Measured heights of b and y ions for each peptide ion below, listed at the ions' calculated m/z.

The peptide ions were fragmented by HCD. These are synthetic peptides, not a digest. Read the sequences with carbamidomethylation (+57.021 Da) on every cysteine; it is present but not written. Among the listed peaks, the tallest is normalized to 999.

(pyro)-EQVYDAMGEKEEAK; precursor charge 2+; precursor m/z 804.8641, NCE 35
mz = 147.113 RelativeIntensity = 180 assignment = y1+
mz = 218.150 RelativeIntensity = 260 assignment = y2+
mz = 240.098 RelativeIntensity = 999 assignment = b2+
mz = 339.166 RelativeIntensity = 989 assignment = b3+
mz = 347.193 RelativeIntensity = 90 assignment = y3+
mz = 395.701 RelativeIntensity = 10 assignment = y7++
mz = 461.221 RelativeIntensity = 50 assignment = y8++
mz = 476.235 RelativeIntensity = 190 assignment = y4+
mz = 496.740 RelativeIntensity = 110 assignment = y9++
mz = 502.230 RelativeIntensity = 140 assignment = b4+
mz = 554.253 RelativeIntensity = 80 assignment = y10++
mz = 604.330 RelativeIntensity = 240 assignment = y5+
mz = 617.257 RelativeIntensity = 240 assignment = b5+
mz = 635.785 RelativeIntensity = 140 assignment = y11++
mz = 685.319 RelativeIntensity = 30 assignment = y12++
mz = 688.294 RelativeIntensity = 120 assignment = b6+
mz = 733.373 RelativeIntensity = 70 assignment = y6+
mz = 790.394 RelativeIntensity = 470 assignment = y7+
mz = 921.435 RelativeIntensity = 310 assignment = y8+
mz = 992.472 RelativeIntensity = 320 assignment = y9+
mz = 1107.499 RelativeIntensity = 360 assignment = y10+
mz = 1262.536 RelativeIntensity = 20 assignment = b11+
mz = 1270.562 RelativeIntensity = 210 assignment = y11+
mz = 1369.630 RelativeIntensity = 30 assignment = y12+
mz = 1391.578 RelativeIntensity = 40 assignment = b12+

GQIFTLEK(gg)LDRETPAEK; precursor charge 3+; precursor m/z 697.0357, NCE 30
mz = 147.113 RelativeIntensity = 80 assignment = y1+
mz = 186.087 RelativeIntensity = 919 assignment = b2+
mz = 276.155 RelativeIntensity = 60 assignment = y2+
mz = 299.171 RelativeIntensity = 180 assignment = b3+
mz = 347.193 RelativeIntensity = 10 assignment = y3+
mz = 415.722 RelativeIntensity = 10 assignment = y7++
mz = 444.245 RelativeIntensity = 270 assignment = y4+
mz = 446.240 RelativeIntensity = 10 assignment = b4+
mz = 473.235 RelativeIntensity = 30 assignment = y8++
mz = 545.293 RelativeIntensity = 50 assignment = y5+
mz = 650.846 RelativeIntensity = 90 assignment = y10++
mz = 674.336 RelativeIntensity = 30 assignment = y6+
mz = 715.368 RelativeIntensity = 190 assignment = y11++
mz = 771.910 RelativeIntensity = 260 assignment = y12++
mz = 772.907 RelativeIntensity = 70 assignment = b12++
mz = 822.434 RelativeIntensity = 679 assignment = y13++
mz = 823.431 RelativeIntensity = 200 assignment = b13++
mz = 830.437 RelativeIntensity = 60 assignment = y7+
mz = 895.968 RelativeIntensity = 999 assignment = y14++
mz = 945.464 RelativeIntensity = 40 assignment = y8+
mz = 952.510 RelativeIntensity = 470 assignment = y15++
mz = 1058.548 RelativeIntensity = 40 assignment = y9+
mz = 1300.686 RelativeIntensity = 20 assignment = y10+
mz = 1429.728 RelativeIntensity = 20 assignment = y11+

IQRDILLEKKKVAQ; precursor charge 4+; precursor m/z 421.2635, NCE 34
mz = 147.076 RelativeIntensity = 599 assignment = y1+
mz = 218.114 RelativeIntensity = 210 assignment = y2+
mz = 242.150 RelativeIntensity = 30 assignment = b2+
mz = 257.143 RelativeIntensity = 210 assignment = b4++
mz = 313.685 RelativeIntensity = 70 assignment = b5++
mz = 317.182 RelativeIntensity = 30 assignment = y3+
mz = 351.237 RelativeIntensity = 180 assignment = y6++
mz = 370.227 RelativeIntensity = 20 assignment = b6++
mz = 398.251 RelativeIntensity = 50 assignment = b3+
mz = 415.758 RelativeIntensity = 60 assignment = y7++
mz = 445.277 RelativeIntensity = 200 assignment = y4+
mz = 472.300 RelativeIntensity = 200 assignment = y8++
mz = 480.968 RelativeIntensity = 90 assignment = y12+++
mz = 513.278 RelativeIntensity = 999 assignment = b4+
mz = 523.654 RelativeIntensity = 629 assignment = y13+++
mz = 528.842 RelativeIntensity = 120 assignment = y9++
mz = 573.372 RelativeIntensity = 330 assignment = y5+
mz = 585.384 RelativeIntensity = 50 assignment = y10++
mz = 626.362 RelativeIntensity = 949 assignment = b5+
mz = 642.898 RelativeIntensity = 20 assignment = y11++
mz = 701.467 RelativeIntensity = 200 assignment = y6+
mz = 720.948 RelativeIntensity = 20 assignment = y12++
mz = 739.446 RelativeIntensity = 410 assignment = b6+
mz = 830.509 RelativeIntensity = 150 assignment = y7+
mz = 852.530 RelativeIntensity = 30 assignment = b7+
mz = 943.594 RelativeIntensity = 50 assignment = y8+
mz = 1109.668 RelativeIntensity = 20 assignment = b9+

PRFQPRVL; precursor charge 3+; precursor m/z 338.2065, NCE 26
mz = 127.584 RelativeIntensity = 20 assignment = b2++
mz = 132.102 RelativeIntensity = 160 assignment = y1+
mz = 201.118 RelativeIntensity = 30 assignment = b3++
mz = 242.666 RelativeIntensity = 90 assignment = y4++
mz = 254.161 RelativeIntensity = 430 assignment = b2+
mz = 265.148 RelativeIntensity = 110 assignment = b4++
mz = 387.271 RelativeIntensity = 80 assignment = y3+
mz = 391.725 RelativeIntensity = 280 assignment = b6++
mz = 401.230 RelativeIntensity = 110 assignment = b3+
mz = 441.259 RelativeIntensity = 50 assignment = b7++
mz = 458.280 RelativeIntensity = 250 assignment = y7++
mz = 484.324 RelativeIntensity = 999 assignment = y4+
mz = 529.288 RelativeIntensity = 60 assignment = b4+
mz = 612.383 RelativeIntensity = 20 assignment = y5+
mz = 759.451 RelativeIntensity = 40 assignment = y6+

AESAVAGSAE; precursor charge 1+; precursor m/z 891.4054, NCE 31
mz = 148.060 RelativeIntensity = 86 assignment = y1+
mz = 201.087 RelativeIntensity = 432 assignment = b2+
mz = 219.098 RelativeIntensity = 308 assignment = y2+
mz = 288.119 RelativeIntensity = 542 assignment = b3+
mz = 306.130 RelativeIntensity = 86 assignment = y3+
mz = 359.156 RelativeIntensity = 999 assignment = b4+
mz = 363.151 RelativeIntensity = 111 assignment = y4+
mz = 434.188 RelativeIntensity = 530 assignment = y5+
mz = 458.225 RelativeIntensity = 666 assignment = b5+
mz = 529.262 RelativeIntensity = 247 assignment = b6+
mz = 533.257 RelativeIntensity = 210 assignment = y6+
mz = 586.283 RelativeIntensity = 222 assignment = b7+
mz = 673.315 RelativeIntensity = 123 assignment = b8+
mz = 744.352 RelativeIntensity = 99 assignment = b9+

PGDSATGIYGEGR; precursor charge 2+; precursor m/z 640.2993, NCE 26
mz = 155.081 RelativeIntensity = 160 assignment = b2+
mz = 270.108 RelativeIntensity = 400 assignment = b3+
mz = 357.140 RelativeIntensity = 210 assignment = b4+
mz = 428.178 RelativeIntensity = 180 assignment = b5+
mz = 529.225 RelativeIntensity = 140 assignment = b6+
mz = 581.268 RelativeIntensity = 410 assignment = y5+
mz = 694.352 RelativeIntensity = 190 assignment = y6+
mz = 699.331 RelativeIntensity = 200 assignment = b8+
mz = 751.373 RelativeIntensity = 819 assignment = y7+
mz = 852.421 RelativeIntensity = 999 assignment = y8+
mz = 923.458 RelativeIntensity = 440 assignment = y9+
mz = 1010.490 RelativeIntensity = 410 assignment = y10+
mz = 1125.517 RelativeIntensity = 410 assignment = y11+
mz = 1182.539 RelativeIntensity = 579 assignment = y12+

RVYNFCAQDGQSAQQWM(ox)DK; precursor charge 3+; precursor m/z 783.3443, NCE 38
mz = 147.113 RelativeIntensity = 230 assignment = y1+
mz = 256.177 RelativeIntensity = 170 assignment = b2+
mz = 262.140 RelativeIntensity = 320 assignment = y2+
mz = 267.145 RelativeIntensity = 30 assignment = b4++
mz = 340.679 RelativeIntensity = 100 assignment = b5++
mz = 409.175 RelativeIntensity = 509 assignment = y3+
mz = 419.240 RelativeIntensity = 240 assignment = b3+
mz = 533.283 RelativeIntensity = 999 assignment = b4+
mz = 577.756 RelativeIntensity = 40 assignment = b9++
mz = 595.254 RelativeIntensity = 450 assignment = y4+
mz = 680.352 RelativeIntensity = 799 assignment = b5+
mz = 723.313 RelativeIntensity = 180 assignment = y5+
mz = 840.382 RelativeIntensity = 739 assignment = b6+
mz = 851.372 RelativeIntensity = 120 assignment = y6+
mz = 911.419 RelativeIntensity = 609 assignment = b7+
mz = 922.409 RelativeIntensity = 170 assignment = y7+
mz = 1009.441 RelativeIntensity = 310 assignment = y8+
mz = 1039.478 RelativeIntensity = 360 assignment = b8+
mz = 1137.499 RelativeIntensity = 100 assignment = y9+
mz = 1154.505 RelativeIntensity = 400 assignment = b9+
mz = 1194.521 RelativeIntensity = 130 assignment = y10+
mz = 1211.526 RelativeIntensity = 160 assignment = b10+
mz = 1339.585 RelativeIntensity = 40 assignment = b11+

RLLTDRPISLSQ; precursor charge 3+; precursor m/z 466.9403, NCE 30
mz = 147.076 RelativeIntensity = 529 assignment = y1+
mz = 234.108 RelativeIntensity = 260 assignment = y2+
mz = 378.230 RelativeIntensity = 999 assignment = b6++
mz = 426.756 RelativeIntensity = 80 assignment = b7++
mz = 483.298 RelativeIntensity = 170 assignment = b8++
mz = 526.814 RelativeIntensity = 340 assignment = b9++
mz = 583.356 RelativeIntensity = 190 assignment = b10++
mz = 626.872 RelativeIntensity = 160 assignment = b11++
mz = 755.452 RelativeIntensity = 120 assignment = b6+

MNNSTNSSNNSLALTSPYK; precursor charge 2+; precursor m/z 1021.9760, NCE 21
mz = 147.113 RelativeIntensity = 80 assignment = y1+
mz = 246.091 RelativeIntensity = 220 assignment = b2+
mz = 310.176 RelativeIntensity = 40 assignment = y2+
mz = 360.134 RelativeIntensity = 240 assignment = b3+
mz = 407.229 RelativeIntensity = 879 assignment = y3+
mz = 447.166 RelativeIntensity = 280 assignment = b4+
mz = 494.261 RelativeIntensity = 999 assignment = y4+
mz = 548.213 RelativeIntensity = 130 assignment = b5+
mz = 595.309 RelativeIntensity = 759 assignment = y5+
mz = 662.256 RelativeIntensity = 180 assignment = b6+
mz = 708.393 RelativeIntensity = 609 assignment = y6+
mz = 748.373 RelativeIntensity = 20 assignment = y14++
mz = 749.288 RelativeIntensity = 150 assignment = b7+
mz = 779.430 RelativeIntensity = 559 assignment = y7+
mz = 798.897 RelativeIntensity = 30 assignment = y15++
mz = 836.320 RelativeIntensity = 60 assignment = b8+
mz = 842.413 RelativeIntensity = 40 assignment = y16++
mz = 892.514 RelativeIntensity = 150 assignment = y8+
mz = 899.434 RelativeIntensity = 370 assignment = y17++
mz = 950.363 RelativeIntensity = 50 assignment = b9+
mz = 956.456 RelativeIntensity = 110 assignment = y18++
mz = 979.546 RelativeIntensity = 220 assignment = y9+
mz = 1064.406 RelativeIntensity = 80 assignment = b10+
mz = 1093.589 RelativeIntensity = 180 assignment = y10+
mz = 1151.438 RelativeIntensity = 40 assignment = b11+
mz = 1207.632 RelativeIntensity = 240 assignment = y11+
mz = 1264.522 RelativeIntensity = 90 assignment = b12+
mz = 1294.664 RelativeIntensity = 400 assignment = y12+
mz = 1335.559 RelativeIntensity = 90 assignment = b13+
mz = 1381.696 RelativeIntensity = 390 assignment = y13+
mz = 1448.643 RelativeIntensity = 120 assignment = b14+
mz = 1495.739 RelativeIntensity = 360 assignment = y14+
mz = 1549.691 RelativeIntensity = 110 assignment = b15+
mz = 1596.786 RelativeIntensity = 220 assignment = y15+
mz = 1636.723 RelativeIntensity = 70 assignment = b16+
mz = 1683.818 RelativeIntensity = 130 assignment = y16+
mz = 1797.861 RelativeIntensity = 30 assignment = y17+
mz = 1896.839 RelativeIntensity = 20 assignment = b18+

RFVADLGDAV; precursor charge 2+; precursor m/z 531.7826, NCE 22
mz = 118.086 RelativeIntensity = 300 assignment = y1+
mz = 189.123 RelativeIntensity = 350 assignment = y2+
mz = 304.150 RelativeIntensity = 20 assignment = y3+
mz = 351.700 RelativeIntensity = 160 assignment = b6++
mz = 361.172 RelativeIntensity = 50 assignment = y4+
mz = 380.211 RelativeIntensity = 110 assignment = b7++
mz = 403.245 RelativeIntensity = 90 assignment = b3+
mz = 437.725 RelativeIntensity = 589 assignment = b8++
mz = 473.243 RelativeIntensity = 440 assignment = b9++
mz = 474.282 RelativeIntensity = 100 assignment = b4+
mz = 589.309 RelativeIntensity = 260 assignment = b5+
mz = 702.393 RelativeIntensity = 280 assignment = b6+
mz = 759.415 RelativeIntensity = 130 assignment = b7+
mz = 874.442 RelativeIntensity = 999 assignment = b8+
mz = 945.479 RelativeIntensity = 619 assignment = b9+